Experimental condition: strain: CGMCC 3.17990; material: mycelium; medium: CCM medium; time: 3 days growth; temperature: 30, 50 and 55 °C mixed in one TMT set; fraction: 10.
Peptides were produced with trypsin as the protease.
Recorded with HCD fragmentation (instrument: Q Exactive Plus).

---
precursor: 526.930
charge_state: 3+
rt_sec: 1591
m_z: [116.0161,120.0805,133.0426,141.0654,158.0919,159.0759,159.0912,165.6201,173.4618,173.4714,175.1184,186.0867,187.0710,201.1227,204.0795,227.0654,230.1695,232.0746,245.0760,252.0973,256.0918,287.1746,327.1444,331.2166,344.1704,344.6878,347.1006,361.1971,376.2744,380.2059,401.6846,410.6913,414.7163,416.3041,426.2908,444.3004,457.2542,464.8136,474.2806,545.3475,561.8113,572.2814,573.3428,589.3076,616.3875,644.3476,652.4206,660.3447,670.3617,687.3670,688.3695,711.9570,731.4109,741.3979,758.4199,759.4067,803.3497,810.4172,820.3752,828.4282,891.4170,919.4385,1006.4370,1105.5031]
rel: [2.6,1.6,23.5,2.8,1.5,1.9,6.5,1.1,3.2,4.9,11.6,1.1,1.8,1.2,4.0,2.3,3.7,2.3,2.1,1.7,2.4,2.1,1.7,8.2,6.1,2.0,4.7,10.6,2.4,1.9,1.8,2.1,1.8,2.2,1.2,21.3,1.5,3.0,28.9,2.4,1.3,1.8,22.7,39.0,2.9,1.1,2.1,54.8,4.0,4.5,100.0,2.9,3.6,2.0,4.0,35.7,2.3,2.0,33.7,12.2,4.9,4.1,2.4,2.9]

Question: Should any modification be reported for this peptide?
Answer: Yes. Mods: a TMT 6/10/11-plex tag on the N-terminus and carbamidomethylation on C6.

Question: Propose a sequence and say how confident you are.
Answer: (tmt)-TLEDAC(cam)ADLWR
Confidence: 0.99
Lower-ranked matches: none close

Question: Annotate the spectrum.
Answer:
  688.3695 b4
  660.3447 y5
  589.3076 y4
  759.4067 b5
  820.3752 y6
  474.2806 y3
  133.0426 imm(C(cam))
  573.3428 b3
  444.3004 b2
  175.1184 y1
  361.1971 y2
  331.2166 b1
  159.0912 imm(W)
  344.1704 y2-NH3
  891.4170 y7
  347.1006 int DAC(cam)
  919.4385 b6
  670.3617 b4-H2O
  204.0795 int AC(cam)-CO
  230.1695 whole tag
  731.4109 a5
  1105.5031 b8
  545.3475 a3
  1006.4370 y8
  232.0746 int AC(cam)
  227.0654 int ED-H2O
  803.3497 y6-NH3
  416.3041 a2
  410.6913 y6²⁺
  245.0760 int ED
  741.3979 b5-H2O
  159.0759 int DA-CO
  572.2814 y4-NH3
  187.0710 int DA
  401.6846 y6-H2O²⁺
  158.0919 y1-NH3
  457.2542 y3-NH3
  426.2908 b2-H2O